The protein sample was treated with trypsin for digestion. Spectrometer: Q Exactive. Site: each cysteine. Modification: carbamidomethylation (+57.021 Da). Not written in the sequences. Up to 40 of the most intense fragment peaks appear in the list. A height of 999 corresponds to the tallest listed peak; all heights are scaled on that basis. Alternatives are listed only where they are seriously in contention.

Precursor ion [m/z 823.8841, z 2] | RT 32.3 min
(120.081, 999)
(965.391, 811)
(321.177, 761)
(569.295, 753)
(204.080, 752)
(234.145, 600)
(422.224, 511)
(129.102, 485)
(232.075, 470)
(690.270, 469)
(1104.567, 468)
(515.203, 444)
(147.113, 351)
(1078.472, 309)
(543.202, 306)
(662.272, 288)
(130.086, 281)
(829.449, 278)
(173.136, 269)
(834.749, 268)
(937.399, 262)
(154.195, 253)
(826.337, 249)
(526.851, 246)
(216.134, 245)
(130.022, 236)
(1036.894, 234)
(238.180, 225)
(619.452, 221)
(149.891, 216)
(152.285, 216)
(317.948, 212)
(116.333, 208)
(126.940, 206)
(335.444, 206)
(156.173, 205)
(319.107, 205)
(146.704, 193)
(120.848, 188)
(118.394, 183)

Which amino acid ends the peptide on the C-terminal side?
Lysine, i.e. K.

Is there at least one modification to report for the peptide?
No modifications to list.

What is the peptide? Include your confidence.
CASSHFQFLFTSSK, probability 99%

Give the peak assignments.
120.081 imm. F; 129.102 y1-18; 130.086 y1-17; 147.113 y1; 204.080 a2; 216.134 y2-18; 232.075 b2; 234.145 y2; 319.107 b3; 321.177 y3; 422.224 y4; 515.203 a5; 543.202 b5; 569.295 y5; 662.272 a6; 690.270 b6; 829.449 y7; 937.399 a8; 965.391 b8; 1078.472 b9; 1104.567 y9

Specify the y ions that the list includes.
y1, y2, y3, y4, y5, y7 and y9.

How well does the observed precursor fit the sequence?
The deviation from the calculated m/z of 823.8852 is -1.4 ppm.

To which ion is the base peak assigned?
At m/z 120.081 the ion is imm. F, which denotes the immonium ion of phenylalanine.

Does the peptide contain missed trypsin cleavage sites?
No missed cleavages.